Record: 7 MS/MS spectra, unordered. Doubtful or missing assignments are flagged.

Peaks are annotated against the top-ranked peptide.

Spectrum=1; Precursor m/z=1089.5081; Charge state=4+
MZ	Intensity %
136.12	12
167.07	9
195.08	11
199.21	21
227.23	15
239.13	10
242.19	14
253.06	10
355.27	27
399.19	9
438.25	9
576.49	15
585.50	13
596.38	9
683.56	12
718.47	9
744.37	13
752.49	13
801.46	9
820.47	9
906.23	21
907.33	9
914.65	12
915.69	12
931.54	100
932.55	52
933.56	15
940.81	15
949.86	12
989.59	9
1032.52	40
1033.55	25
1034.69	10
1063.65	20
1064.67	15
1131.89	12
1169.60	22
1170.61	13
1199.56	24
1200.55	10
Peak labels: none
Top hit: none found
Neutral mass: 4354.003 Da

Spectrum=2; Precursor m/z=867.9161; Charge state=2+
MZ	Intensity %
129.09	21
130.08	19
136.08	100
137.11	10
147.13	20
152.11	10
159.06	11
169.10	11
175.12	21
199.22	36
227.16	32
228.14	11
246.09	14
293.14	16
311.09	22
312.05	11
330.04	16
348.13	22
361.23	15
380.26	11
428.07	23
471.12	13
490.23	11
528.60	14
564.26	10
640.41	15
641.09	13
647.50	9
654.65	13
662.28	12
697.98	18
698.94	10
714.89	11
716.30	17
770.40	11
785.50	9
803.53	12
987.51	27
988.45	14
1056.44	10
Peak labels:
* 129.09 = y1-H2O
* 147.13 = y1
* 199.22 = a2
* 227.16 = b2
* 246.09 = y2
* 490.23 = y4
* 716.30 = y6
* 803.53 = y7
* 987.51 = y9
* 988.45 = y9 M+1
* 1056.44 = y10-H3PO4
Top hit: LLLPGSS(ph)PSSPEDEVK
Match probability: 90%
Mods: phosphorylation on S7; Chemical formula: C72H120N17O30P; Monoisotopic mass: 1733.8125 Da; Neutral mass: 1733.818 Da; Order not shown by the fragments: L3-S7, P8-S9, P11-E12, D13-E14

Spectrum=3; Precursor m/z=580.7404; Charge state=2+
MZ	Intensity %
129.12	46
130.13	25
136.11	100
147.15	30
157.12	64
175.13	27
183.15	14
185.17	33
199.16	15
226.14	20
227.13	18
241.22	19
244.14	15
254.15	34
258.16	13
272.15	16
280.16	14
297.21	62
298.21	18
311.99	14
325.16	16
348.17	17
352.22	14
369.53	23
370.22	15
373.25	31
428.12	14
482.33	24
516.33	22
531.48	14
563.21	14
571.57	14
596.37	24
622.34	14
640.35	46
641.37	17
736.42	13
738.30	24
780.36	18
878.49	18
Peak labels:
* 157.12 = a2
* 175.13 = y1
* 185.17 = b2
* 254.15 = b3-H3PO4
* 258.16 = y2-H2O
* 272.15 = y5-H3PO4^2
* 325.16 = b4-H3PO4
* 352.22 = b3
* 373.25 = y3
* 640.35 = y6-H3PO4
* 738.30 = y6
* 878.49 = y8-H3PO4
Top hit: AIS(ph)APTS(ph)PTR
Match probability: 85%
Alternatives: AIS(ph)APT(ph)SPTR - 10%
Mods: phosphorylation on S3 and phosphorylation on S7; Chemical formula: C42H75N13O21P2; Monoisotopic mass: 1159.4676 Da; Neutral mass: 1159.466 Da; Order not shown by the fragments: A1-I2, P5-S7, P8-T9

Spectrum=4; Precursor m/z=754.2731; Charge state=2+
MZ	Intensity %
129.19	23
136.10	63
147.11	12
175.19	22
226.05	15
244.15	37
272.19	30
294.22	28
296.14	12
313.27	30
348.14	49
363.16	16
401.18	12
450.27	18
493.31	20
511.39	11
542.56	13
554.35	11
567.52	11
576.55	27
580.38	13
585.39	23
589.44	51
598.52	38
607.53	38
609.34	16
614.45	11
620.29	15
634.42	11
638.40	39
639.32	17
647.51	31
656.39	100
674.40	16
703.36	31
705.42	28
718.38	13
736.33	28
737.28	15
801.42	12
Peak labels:
* 129.19 = a1 or y1-H2O
* 147.11 = y1
* 244.15 = y2
* 294.22 = b2
* 313.27 = y3-H3PO4
* 363.16 = b3-H2O
* 401.18 = b7-H3PO4^2
* 511.39 = y5-H3PO4
* 609.34 = y5
* 634.42 = b6-H3PO4
* 705.42 = p-H3PO4^2
* 801.42 = b7-H3PO4
Top hit: RHSSPS(ph)S(ph)PTS(ph)PK
Match probability: 50%
Alternatives: RHSSPS(ph)S(ph)PT(ph)SPK - 10%; RHS(ph)SPSS(ph)PTS(ph)PK - 10%; RHSS(ph)PSS(ph)PTS(ph)PK - 10%
Neutral mass: 1506.532 Da

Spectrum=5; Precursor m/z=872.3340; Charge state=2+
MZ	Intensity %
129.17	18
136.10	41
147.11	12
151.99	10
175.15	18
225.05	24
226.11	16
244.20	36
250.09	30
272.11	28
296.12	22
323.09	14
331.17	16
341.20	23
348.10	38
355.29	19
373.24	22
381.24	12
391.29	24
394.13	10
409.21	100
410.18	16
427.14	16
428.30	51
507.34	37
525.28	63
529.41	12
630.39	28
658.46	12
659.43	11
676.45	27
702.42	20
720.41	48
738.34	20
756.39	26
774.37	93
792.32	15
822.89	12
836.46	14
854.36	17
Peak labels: none
Top hit: no confident match
Neutral mass: 1742.653 Da

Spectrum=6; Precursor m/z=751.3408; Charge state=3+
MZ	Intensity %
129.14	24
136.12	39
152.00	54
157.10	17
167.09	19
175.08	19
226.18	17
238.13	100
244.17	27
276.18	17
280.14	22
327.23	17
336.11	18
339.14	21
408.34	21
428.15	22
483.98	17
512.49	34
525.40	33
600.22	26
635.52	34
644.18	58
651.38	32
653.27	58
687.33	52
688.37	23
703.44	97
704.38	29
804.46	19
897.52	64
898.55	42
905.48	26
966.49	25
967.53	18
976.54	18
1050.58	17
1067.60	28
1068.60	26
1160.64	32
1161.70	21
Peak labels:
* 129.14 = y1-H2O
* 226.18 = b2-H2O
* 244.17 = b2
* 276.18 = y2
* 327.23 = b3-H3PO4
* 651.38 = b6-H3PO4
* 703.44 = y7
* 704.38 = y7 M+1
* 804.46 = y8
* 905.48 = y9
* 976.54 = y10
* 1160.64 = y12
* 1161.70 = y12 M+1
Top hit: DKT(ph)PVQSQQPSATTPSGADEK
Match probability: 90%
Alternatives: DKTPVQS(ph)QQPSATTPSGADEK - 5%
Mods: phosphorylation on T3; Chemical formula: C89H147N26O40P; Monoisotopic mass: 2251.0006 Da; Neutral mass: 2251.001 Da; Order not shown by the fragments: D1-K2, T3-Q9, P10-S11, P15-D19, E20-K21

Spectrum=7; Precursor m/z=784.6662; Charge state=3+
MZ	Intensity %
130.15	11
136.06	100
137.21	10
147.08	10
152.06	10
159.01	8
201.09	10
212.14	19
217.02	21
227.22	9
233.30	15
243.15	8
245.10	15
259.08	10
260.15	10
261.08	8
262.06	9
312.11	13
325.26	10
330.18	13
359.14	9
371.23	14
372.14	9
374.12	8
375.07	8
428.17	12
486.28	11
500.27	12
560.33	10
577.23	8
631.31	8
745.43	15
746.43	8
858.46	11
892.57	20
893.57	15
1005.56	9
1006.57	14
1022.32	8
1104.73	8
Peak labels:
* 130.15 = y1-NH3
* 136.06 = imm(Y)
* 147.08 = y1
* 217.02 = a2
* 227.22 = b2-H2O
* 243.15 = y2-NH3
* 245.10 = b2
* 260.15 = y2
* 371.23 = y3-H2O
* 374.12 = b3
* 500.27 = y4-H2O
* 560.33 = b9^2 or b5
* 631.31 = y5
* 745.43 = y6
* 746.43 = y6 M+1
* 892.57 = y7
* 1005.56 = y8
* 1104.73 = y9
Top hit: DEEADS(ph)DNYEVLFNLEELK
Match probability: 85%
Alternatives: DEEADSDNY(ph)EVLFNLEELK - 10%
Mods: phosphorylation on S6; Chemical formula: C98H147N22O43P; Monoisotopic mass: 2350.9730 Da; Neutral mass: 2350.977 Da; Order not shown by the fragments: D1-E2, A4-E10, L15-E17

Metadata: This one is from Mus musculus. Mass spectrometer: Orbitrap Fusion Lumos. Fragment m/z values are accurate only to about 0.5.